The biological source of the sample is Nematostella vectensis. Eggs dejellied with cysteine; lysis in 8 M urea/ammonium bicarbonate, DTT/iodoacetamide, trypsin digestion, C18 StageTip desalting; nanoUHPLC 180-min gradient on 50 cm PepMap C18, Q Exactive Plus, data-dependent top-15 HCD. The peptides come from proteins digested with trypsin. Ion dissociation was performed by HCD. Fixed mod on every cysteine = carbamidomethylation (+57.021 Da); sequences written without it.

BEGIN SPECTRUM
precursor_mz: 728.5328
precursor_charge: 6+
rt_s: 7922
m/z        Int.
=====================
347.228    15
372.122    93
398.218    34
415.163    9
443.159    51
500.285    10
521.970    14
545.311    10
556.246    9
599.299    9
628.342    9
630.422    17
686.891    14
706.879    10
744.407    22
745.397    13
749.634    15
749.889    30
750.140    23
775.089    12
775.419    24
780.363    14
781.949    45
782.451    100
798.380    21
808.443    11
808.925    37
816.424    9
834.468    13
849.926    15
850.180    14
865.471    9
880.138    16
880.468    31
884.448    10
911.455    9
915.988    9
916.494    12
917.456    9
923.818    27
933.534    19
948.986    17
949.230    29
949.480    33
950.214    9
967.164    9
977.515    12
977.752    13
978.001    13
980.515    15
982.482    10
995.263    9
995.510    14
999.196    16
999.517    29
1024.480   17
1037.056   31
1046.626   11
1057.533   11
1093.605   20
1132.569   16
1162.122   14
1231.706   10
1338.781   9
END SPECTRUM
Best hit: EEMAIFLHPESSPEMSEVHILETIEDIDRDKDGLISLK
Est. probability: 0.90
Calculated monoisotopic mass: 4365.1396 Da
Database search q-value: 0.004
Source protein: Reticulocalbin-3 (NEMVEDRAFT_v1g190767, A7SKE6)
Location: 169-206
Protein's organism: Nematostella vectensis
Measured neutral mass: 4365.153 Da
Order not fixed by the main ion series: E1-H8, P9-S12, P13-E14, S16-V18, I27-D32, G33-I35, S36-K38
Fragment assignments: 372.122 (b3-18) | 443.159 (b4-18) | 808.925 (y14^2+) | 398.218 (internal FLH) | 1037.056 (y18^2+) | 880.468 (y23^3+ isotope) | 923.818 (y24^3+) | 775.419 (y20^3+ isotope) | 744.407 (y13^2+) | 1093.605 (y19^2+) | 630.422 (y6) | 880.138 (y23^3+) | 999.196 (y26^3+) | 1132.569 (y30^3+) | 980.515 (y17^2+) | 347.228 (y3) | 686.891 (y12^2+) | 1162.122 (y20^2+) | 916.494 (y16^2+ isotope) | 775.089 (y20^3+) | 915.988 (y16^2+) | 556.246 (b5-18) | 865.471 (y15^2+)